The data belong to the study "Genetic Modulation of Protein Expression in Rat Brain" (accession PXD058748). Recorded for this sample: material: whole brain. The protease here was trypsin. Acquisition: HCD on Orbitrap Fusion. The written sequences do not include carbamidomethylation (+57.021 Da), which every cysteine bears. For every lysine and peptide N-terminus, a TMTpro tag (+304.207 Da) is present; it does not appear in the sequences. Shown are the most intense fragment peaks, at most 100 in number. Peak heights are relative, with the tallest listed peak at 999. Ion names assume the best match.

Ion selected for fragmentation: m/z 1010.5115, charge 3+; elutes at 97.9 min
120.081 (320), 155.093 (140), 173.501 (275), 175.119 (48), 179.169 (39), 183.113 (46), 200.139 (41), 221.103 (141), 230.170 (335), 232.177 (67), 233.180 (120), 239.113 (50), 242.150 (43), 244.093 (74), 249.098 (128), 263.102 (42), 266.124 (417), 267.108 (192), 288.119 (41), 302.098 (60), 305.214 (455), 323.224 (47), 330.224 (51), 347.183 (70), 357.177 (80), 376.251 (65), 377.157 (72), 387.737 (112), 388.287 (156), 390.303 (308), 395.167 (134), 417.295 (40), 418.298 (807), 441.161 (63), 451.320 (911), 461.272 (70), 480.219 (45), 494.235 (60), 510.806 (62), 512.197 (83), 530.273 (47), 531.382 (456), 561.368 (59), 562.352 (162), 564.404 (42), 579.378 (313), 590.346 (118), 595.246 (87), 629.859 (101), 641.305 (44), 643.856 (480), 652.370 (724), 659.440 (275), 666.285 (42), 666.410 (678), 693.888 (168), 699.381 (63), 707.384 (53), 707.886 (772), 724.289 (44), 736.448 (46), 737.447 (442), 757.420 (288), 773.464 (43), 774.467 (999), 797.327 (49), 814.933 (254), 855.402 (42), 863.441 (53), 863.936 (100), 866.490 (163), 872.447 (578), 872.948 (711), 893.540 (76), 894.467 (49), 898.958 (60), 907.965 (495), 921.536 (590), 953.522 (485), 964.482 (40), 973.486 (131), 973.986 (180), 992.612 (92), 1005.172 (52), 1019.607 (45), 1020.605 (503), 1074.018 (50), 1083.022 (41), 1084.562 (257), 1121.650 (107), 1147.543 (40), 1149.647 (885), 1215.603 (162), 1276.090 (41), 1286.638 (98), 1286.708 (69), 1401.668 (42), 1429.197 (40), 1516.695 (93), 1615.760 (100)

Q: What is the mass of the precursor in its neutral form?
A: 3028.513 Da = 3 × (m/z − 1.00728).

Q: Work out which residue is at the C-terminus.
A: K = lysine.

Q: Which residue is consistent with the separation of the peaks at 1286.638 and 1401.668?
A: Here the gap is 115.030, a match for aspartate (D) with its residue mass of 115.027.

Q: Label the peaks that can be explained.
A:
- y1 +K, 451.320
- y2 +Q, 579.378
- y3 +S, 666.410
- y4 +A, 737.447
- y5 +E, 866.490
- y6 +S, 953.522
- y7 +M, 1084.562
- y8 +M, 1215.603
- y9 +A, 1286.638
- y10 +D, 1401.668
- y11 +D, 1516.695
- y12 +V, 1615.760
- b1 +I, 418.298
- b2 +L, 531.382
- b3 +Q, 659.440
- b4 +D, 774.467
- b5 +F, 921.536
- b6 +V, 1020.605
- b7 +E, 1149.647
- b8 +H, 1286.708
- b8^2+, 643.856
- b9^2+ +Q, 707.886
- b10^2+ +V, 757.420
- b11^2+ +D, 814.933
- b12^2+ +D, 872.447
- b13^2+ +A, 907.965
- b14^2+ +M, 973.486
- y2-H2O, 561.368
- y2-NH3, 562.352
- b12-H2O^2+, 863.441
- b12-NH3^2+, 863.936
- b13-H2O^2+, 898.958
- b14-H2O^2+, 964.482
- b16-NH3^2+, 1074.018
- a1, 390.303
- a5, 893.540
- a6, 992.612
- a7, 1121.650
- int(EH-CO), 239.113
- int(LQ), 242.150
- int(QD), 244.093
- int(EH-H2O), 249.098
- int(DF), 263.102
- int(HQ), 266.124
- int(EH), 267.108
- int(SEA), 288.119
- int(DDA), 302.098
- int(LQD), 357.177
- int(EHQ-H2O), 377.157
- int(EHQ), 395.167
- int(HQVD), 480.219
- int(VEHQ), 494.235
- Imm-F, 120.081
- tag ion, 305.214
- b12^2+ 13C, 872.948
- b14^2+ 13C, 973.986

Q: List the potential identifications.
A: ILQDFVEHQVDDAMMSEASQK [high]

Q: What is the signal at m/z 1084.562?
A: mz=1084.562; ion=y7; description=the last 7 residues (MSEASQK), charge 1+

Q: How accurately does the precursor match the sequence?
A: The m/z should be 1010.5116 in theory, so the error is -0.1 ppm.

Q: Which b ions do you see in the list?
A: b1, b2, b3, b4, b5, b6, b7, b8, b9, b10, b11, b12, b13 and b14.

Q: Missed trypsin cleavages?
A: Zero.